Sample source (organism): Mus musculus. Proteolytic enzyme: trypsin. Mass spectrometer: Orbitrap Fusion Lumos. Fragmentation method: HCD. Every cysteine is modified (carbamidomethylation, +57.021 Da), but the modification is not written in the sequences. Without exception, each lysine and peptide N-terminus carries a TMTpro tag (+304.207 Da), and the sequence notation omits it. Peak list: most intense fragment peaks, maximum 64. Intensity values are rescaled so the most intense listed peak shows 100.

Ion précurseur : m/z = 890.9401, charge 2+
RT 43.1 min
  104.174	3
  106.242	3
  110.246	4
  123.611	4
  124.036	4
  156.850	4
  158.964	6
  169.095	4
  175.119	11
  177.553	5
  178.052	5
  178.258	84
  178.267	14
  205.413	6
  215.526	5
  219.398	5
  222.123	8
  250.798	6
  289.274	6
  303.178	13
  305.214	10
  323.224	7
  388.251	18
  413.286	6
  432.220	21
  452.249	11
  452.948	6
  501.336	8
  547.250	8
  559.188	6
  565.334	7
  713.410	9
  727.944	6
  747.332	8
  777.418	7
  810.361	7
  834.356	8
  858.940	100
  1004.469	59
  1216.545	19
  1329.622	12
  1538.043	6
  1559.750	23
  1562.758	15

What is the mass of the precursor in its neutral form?
1779.866 Da, obtained as 2 × (m/z − 1.00728).

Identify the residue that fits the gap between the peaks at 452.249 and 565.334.
Gap 113.085: leucine or isoleucine (L/I), residue mass 113.084.

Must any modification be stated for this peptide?
Yes. To be listed: oxidation on M1.

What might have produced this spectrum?
#1 M(ox)LPDGLSAEDEQR	99%

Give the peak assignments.
858.940 p-CH4SO²⁺ | 1004.469 y9 | 432.220 y3 | 1216.545 y11 | 303.178 y2 | 1329.622 y12 | 175.119 y1 | 452.249 b1 | 305.214 cleaved tag | 501.336 b2-CH4SO | 547.250 y4 | 747.332 y6 | 834.356 y7 | 565.334 b2 | 777.418 b4

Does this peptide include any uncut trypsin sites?
None present.

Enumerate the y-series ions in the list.
y1, y2, y3, y4, y6, y7, y9, y11 and y12.

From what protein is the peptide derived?
Mitochondrial coenzyme A diphosphatase NUDT8 (Nudt8, Q9CR24), residues 1 to 13.